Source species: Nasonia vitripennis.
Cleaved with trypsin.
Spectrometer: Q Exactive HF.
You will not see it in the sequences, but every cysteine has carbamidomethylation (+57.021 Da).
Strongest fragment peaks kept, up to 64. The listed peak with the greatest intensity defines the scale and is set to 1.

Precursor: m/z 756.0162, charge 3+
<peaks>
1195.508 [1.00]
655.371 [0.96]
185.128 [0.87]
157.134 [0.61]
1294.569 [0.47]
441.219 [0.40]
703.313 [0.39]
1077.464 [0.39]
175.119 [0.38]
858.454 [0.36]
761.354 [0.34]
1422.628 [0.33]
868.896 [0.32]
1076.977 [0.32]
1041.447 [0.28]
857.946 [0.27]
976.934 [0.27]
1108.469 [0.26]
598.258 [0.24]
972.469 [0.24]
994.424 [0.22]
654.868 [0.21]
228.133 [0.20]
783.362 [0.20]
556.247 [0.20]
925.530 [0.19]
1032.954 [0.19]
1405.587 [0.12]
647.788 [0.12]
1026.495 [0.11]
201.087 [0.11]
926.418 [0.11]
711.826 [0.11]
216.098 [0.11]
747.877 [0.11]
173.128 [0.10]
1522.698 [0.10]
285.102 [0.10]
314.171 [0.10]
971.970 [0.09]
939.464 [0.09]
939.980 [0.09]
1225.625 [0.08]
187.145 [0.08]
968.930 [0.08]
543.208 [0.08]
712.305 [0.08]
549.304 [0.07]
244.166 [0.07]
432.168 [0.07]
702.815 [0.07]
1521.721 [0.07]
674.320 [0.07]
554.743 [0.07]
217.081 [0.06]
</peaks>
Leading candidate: IAETDSQVQVSNGN(-nh3)GNIDHER
Posterior probability: 0.50
Other possibilities: IAETDSQVQVSNGNGN(-nh3)IDHER - 0.15; IAETDSQVQVSN(-nh3)GNGNIDHER - 0.10
The doubt is over which residue is modified.
Neutral mass: 2265.027 Da
Peaks accounted for (first sequence):
<peaks>
1195.508 [1.00] <y11>
655.371 [0.96] <unknown>
185.128 [0.87] <b2>
157.134 [0.61] <a2>
1294.569 [0.47] <y12>
441.219 [0.40] <y3>
703.313 [0.39] <y13-NH3²⁺>
1077.464 [0.39] <unknown>
175.119 [0.38] <y1>
858.454 [0.36] <unknown>
761.354 [0.34] <y14²⁺>
1422.628 [0.33] <y13>
868.896 [0.32] <y16²⁺>
1076.977 [0.32] <y20²⁺>
1041.447 [0.28] <y19²⁺>
857.946 [0.27] <unknown>
976.934 [0.27] <y18²⁺>
1108.469 [0.26] <y10>
598.258 [0.24] <y11²⁺>
972.469 [0.24] <b9>
994.424 [0.22] <y9>
654.868 [0.21] <unknown>
228.133 [0.20] <internal-QV>
783.362 [0.20] <y6>
556.247 [0.20] <y4>
925.530 [0.19] <unknown>
1032.954 [0.19] <y19-NH3²⁺>
1405.587 [0.12] <y13-NH3>
647.788 [0.12] <y12²⁺>
1026.495 [0.11] <unknown>
201.087 [0.11] <internal-AE>
926.418 [0.11] <y17²⁺>
711.826 [0.11] <y13²⁺>
216.098 [0.11] <internal-SQ>
747.877 [0.11] <unknown>
173.128 [0.10] <unknown>
1522.698 [0.10] <unknown>
285.102 [0.10] <unknown>
314.171 [0.10] <b3>
971.970 [0.09] <unknown>
939.464 [0.09] <unknown>
939.980 [0.09] <unknown>
1225.625 [0.08] <unknown>
187.145 [0.08] <unknown>
968.930 [0.08] <unknown>
543.208 [0.08] <unknown>
712.305 [0.08] <unknown>
549.304 [0.07] <unknown>
244.166 [0.07] <unknown>
432.168 [0.07] <unknown>
702.815 [0.07] <y13-H2O²⁺>
1521.721 [0.07] <y14>
674.320 [0.07] <unknown>
554.743 [0.07] <y10²⁺>
217.081 [0.06] <internal-TD>
</peaks>